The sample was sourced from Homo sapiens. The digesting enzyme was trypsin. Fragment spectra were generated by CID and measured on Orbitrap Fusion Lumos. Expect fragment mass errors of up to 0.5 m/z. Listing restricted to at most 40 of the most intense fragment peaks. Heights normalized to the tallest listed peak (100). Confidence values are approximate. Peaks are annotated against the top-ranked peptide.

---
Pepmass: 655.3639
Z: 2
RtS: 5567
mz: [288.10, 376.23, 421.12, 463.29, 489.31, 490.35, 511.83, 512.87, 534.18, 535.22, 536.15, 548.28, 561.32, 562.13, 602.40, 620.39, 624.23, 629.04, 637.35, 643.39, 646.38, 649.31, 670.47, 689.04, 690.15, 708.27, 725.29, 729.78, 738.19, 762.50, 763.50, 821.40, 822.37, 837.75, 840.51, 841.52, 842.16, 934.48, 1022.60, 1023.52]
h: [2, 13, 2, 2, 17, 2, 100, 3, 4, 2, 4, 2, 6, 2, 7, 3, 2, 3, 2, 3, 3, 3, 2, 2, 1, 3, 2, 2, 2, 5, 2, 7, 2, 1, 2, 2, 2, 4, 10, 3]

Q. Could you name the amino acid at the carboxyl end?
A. Lysine (K).

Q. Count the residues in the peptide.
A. 9 residues long.

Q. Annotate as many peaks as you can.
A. 376.23 is y1, 489.31 is y2, 602.40 is y3, 762.50 is y4, 1022.60 is y6, 511.83 is y6++, 561.32 is y7++, 288.10 is b3, 548.28 is b5, 708.27 is b6, 821.40 is b7, 934.48 is b8, 646.38 is precursor-H2O++, 490.35 is y2 13C, 763.50 is y4 13C, 822.37 is b7 13C, 1023.52 is y6 13C

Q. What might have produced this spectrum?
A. MGVPYC(cam)IIK(tmt), probability 99%

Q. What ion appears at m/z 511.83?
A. It is y6++ at m/z 511.83: the last 6 residues (PYCIIK), charge 2+.

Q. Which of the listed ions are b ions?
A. b3, b5, b6, b7 and b8.

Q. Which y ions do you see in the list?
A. y1, y2, y3, y4, y6 and y7.

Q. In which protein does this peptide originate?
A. Large ribosomal subunit protein eL8 (RPL7A, P62424), residues 177 to 185.